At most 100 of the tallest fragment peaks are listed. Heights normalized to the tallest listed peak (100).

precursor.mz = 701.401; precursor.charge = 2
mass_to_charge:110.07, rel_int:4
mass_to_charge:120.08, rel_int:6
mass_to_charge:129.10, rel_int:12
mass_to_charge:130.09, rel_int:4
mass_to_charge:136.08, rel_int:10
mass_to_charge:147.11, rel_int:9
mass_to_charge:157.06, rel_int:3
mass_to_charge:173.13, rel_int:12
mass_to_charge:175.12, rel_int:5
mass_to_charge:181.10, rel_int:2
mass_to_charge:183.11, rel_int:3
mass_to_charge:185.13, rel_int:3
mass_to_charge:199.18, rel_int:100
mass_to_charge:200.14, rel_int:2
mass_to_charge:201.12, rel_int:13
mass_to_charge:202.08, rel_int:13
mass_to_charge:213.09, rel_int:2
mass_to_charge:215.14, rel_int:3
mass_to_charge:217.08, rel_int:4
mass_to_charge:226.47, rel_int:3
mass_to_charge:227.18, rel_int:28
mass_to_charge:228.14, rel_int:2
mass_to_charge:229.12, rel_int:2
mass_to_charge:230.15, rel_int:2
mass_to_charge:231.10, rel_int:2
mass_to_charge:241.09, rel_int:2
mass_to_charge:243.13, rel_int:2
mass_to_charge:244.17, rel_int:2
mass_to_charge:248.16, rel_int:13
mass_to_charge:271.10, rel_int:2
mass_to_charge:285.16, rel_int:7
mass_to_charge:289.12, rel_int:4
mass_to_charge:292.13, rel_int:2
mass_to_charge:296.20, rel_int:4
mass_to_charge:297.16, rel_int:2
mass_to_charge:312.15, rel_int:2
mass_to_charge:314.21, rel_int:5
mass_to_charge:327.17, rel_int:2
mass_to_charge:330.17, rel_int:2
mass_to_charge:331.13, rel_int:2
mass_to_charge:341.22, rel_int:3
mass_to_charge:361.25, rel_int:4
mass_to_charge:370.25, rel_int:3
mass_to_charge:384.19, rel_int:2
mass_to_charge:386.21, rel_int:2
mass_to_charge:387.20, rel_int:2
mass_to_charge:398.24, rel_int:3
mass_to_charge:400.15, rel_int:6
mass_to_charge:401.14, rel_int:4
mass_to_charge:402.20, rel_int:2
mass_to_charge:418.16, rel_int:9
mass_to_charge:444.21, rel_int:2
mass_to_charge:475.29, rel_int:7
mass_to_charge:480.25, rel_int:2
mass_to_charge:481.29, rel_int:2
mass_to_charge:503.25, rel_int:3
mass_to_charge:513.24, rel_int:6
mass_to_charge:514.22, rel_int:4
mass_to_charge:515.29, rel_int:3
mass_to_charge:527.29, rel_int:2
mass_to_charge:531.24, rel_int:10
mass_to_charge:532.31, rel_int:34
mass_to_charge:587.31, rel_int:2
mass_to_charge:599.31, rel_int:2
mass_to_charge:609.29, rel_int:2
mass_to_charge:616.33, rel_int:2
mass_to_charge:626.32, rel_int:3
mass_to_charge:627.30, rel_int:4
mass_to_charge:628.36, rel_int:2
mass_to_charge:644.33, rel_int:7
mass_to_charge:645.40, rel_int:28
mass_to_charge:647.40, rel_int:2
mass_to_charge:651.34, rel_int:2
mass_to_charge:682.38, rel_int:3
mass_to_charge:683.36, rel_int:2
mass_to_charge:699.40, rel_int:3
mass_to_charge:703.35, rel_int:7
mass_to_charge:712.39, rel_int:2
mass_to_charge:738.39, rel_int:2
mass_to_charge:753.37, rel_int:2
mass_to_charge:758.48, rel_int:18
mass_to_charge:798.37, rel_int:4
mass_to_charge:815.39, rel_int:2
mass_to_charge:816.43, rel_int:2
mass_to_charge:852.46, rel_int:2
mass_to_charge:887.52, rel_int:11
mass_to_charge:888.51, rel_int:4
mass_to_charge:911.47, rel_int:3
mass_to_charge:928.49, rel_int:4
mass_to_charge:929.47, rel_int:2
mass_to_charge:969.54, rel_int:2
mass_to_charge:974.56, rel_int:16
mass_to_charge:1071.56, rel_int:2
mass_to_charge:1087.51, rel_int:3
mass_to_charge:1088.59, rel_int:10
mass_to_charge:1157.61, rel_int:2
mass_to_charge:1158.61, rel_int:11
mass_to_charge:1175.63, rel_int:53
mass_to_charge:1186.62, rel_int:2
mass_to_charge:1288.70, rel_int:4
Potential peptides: {"IISNSEIIGNITK": "secure, 99%"}
Chemical formula: C61H108N16O21; Explained intensity: 74%; Bonds covered: 11 of 12; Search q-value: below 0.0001
Fragment annotation:
129.10: y1-H2O
130.09: y1-NH3
147.11: y1
173.13: internal IS-CO
183.11: internal IS-H2O
199.18: a2
200.14: internal NI-CO
201.12: internal IS
202.08: internal SN
215.14: internal IT
217.08: internal SE
227.18: b2
228.14: internal NI
230.15: y2-H2O
243.13: internal EI
248.16: y2
271.10: internal SNS-H2O
285.16: internal IGN
289.12: internal SNS
296.20: b3-H2O
312.15: internal SEI-H2O
314.21: b3
330.17: internal SEI
331.13: internal NSE
361.25: y3
398.24: internal IIGN
402.20: internal ISNS
418.16: internal SNSE
444.21: internal NSEI
475.29: y4
515.29: b5
532.31: y5
616.33: a6
626.32: b6-H2O
627.30: b6-NH3
628.36: y6-NH3
644.33: b6
645.40: y6
758.48: y7
887.52: y8
974.56: y9
1088.59: y10
1157.61: y11-H2O
1158.61: y11-NH3
1175.63: y11

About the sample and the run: The protease here was trypsin. Fragmentation: HCD.